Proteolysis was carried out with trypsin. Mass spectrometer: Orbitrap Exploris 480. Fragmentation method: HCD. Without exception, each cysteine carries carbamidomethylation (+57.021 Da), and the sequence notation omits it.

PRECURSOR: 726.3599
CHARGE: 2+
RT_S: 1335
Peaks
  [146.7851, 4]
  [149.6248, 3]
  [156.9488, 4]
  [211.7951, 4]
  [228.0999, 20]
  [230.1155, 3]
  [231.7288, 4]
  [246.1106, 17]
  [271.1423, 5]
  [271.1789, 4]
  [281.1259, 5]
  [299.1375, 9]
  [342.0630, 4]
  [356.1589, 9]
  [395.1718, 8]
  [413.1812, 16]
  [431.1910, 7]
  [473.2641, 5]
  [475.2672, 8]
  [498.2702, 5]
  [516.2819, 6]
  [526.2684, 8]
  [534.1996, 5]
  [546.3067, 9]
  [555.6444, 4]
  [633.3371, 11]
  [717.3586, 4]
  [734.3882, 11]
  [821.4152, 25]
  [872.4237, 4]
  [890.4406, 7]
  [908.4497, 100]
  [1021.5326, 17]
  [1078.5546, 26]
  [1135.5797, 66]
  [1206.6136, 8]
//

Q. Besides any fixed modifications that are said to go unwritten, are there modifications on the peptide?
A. No, none.

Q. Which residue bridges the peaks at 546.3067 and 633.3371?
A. That is a gap of 87.0304, so it matches serine (S) (residue mass 87.0320).

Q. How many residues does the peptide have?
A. Peptide length = 16 residues.

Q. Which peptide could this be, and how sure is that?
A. SGTAGGISSTSASVNR
Certainty: 99%
Competing matches: nothing close

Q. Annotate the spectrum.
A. 228.10 [b3-H2O], 230.12 [GTA internal], 246.11 [b3], 299.14 [b4-H2O], 356.16 [b5-H2O], 413.18 [b6-H2O], 431.19 [b6], 475.27 [y4], 526.27 [b7-H2O], 546.31 [y5], 633.34 [y6], 717.36 [prec-H2O 2+], 734.39 [y7], 821.42 [y8], 890.44 [y9-H2O], 908.45 [y9], 1021.53 [y10], 1078.55 [y11], 1135.58 [y12], 1206.61 [y13]

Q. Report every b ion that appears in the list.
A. b3 and b6.

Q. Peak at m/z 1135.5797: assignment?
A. m/z 1135.5797 is y12: the last 12 residues (GGISSTSASVNR), charge 1+.